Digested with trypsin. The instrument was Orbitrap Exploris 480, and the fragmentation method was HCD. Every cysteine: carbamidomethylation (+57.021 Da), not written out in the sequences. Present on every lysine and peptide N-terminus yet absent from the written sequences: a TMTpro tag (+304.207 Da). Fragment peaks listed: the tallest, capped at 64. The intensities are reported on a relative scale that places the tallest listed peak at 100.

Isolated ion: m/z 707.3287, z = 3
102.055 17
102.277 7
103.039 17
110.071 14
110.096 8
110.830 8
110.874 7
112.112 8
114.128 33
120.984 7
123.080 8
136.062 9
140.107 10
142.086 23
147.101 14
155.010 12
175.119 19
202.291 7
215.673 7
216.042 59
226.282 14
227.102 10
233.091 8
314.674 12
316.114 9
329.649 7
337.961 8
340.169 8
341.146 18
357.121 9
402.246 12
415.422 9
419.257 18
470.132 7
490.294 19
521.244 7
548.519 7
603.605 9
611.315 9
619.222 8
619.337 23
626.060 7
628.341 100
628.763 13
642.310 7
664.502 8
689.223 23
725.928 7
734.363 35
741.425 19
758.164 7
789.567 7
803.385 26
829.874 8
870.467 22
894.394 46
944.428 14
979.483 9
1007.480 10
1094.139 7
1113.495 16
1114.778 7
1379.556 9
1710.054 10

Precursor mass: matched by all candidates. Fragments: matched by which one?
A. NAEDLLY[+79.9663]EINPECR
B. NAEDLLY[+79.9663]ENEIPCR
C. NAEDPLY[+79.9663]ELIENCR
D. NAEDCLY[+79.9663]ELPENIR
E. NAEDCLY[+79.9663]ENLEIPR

Choice D (NAEDCLY[+79.9663]ELPENIR).

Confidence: 99%
Ions assigned:
mz,ion
102.055,imm(E)
175.119,y1
216.042,imm(Y(ph))
314.674,y5++
316.114,internal AED
341.146,internal PEN
402.246,y3
419.257,b1
490.294,b2
611.315,y5-NH3
619.337,b3
628.341,y5
734.363,b4
741.425,y6
870.467,y7
894.394,b5
979.483,a6
1007.480,b6
1113.495,y8
1379.556,b8